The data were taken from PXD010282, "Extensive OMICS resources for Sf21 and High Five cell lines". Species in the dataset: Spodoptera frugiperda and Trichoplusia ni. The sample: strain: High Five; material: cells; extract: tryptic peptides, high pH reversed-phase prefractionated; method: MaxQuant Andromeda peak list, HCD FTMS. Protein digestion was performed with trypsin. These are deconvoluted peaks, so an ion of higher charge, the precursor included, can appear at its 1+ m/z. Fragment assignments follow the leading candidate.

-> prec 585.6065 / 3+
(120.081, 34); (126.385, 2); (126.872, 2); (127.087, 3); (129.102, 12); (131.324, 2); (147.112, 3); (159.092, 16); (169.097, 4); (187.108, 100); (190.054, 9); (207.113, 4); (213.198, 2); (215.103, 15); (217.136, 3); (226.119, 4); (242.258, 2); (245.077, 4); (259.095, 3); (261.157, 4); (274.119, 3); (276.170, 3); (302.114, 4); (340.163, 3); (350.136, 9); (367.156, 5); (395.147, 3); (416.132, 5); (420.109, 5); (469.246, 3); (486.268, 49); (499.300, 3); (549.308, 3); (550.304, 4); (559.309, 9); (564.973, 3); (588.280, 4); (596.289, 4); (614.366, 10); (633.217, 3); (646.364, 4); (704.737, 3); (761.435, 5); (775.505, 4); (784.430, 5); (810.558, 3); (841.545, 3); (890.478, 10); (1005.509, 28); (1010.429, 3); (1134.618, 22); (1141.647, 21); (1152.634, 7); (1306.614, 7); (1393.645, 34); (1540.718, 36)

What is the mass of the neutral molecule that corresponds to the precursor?
1753.798 Da, from (m/z − 1.00728) × 3.

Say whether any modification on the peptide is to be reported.
No, none to report.

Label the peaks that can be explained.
{"147.112": "y1 +K", "261.157": "y2 +N", "486.268": "y4 +PQ", "614.366": "y5 +K", "761.435": "y6 +F", "890.478": "y7 +E", "1005.509": "y8 +D", "1306.614": "y10 +DW", "1393.645": "y11 +S", "1540.718": "y12 +F", "215.103": "b2 +DV", "129.102": "y1-H2O", "469.246": "y4-NH3", "187.108": "a2", "226.119": "internal PQ", "245.077": "internal DE", "274.119": "internal DW-CO", "276.170": "internal FK", "302.114": "internal DW", "340.163": "internal PQN", "350.136": "internal FSD", "120.081": "immonium F", "159.092": "immonium W"}

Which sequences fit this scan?
DVFSDWDEFKPQNK, probability 0.99

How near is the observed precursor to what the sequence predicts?
Theoretical m/z = 585.6055, thus error = +1.7 ppm.

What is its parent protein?
Uncharacterized protein LOC113497491 (LOC113497491, A0A7E5VWZ4, Trichoplusia ni), residues 44 to 57.

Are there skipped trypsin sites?
None.

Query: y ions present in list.
y1, y2, y4, y5, y6, y7, y8, y10, y11 and y12.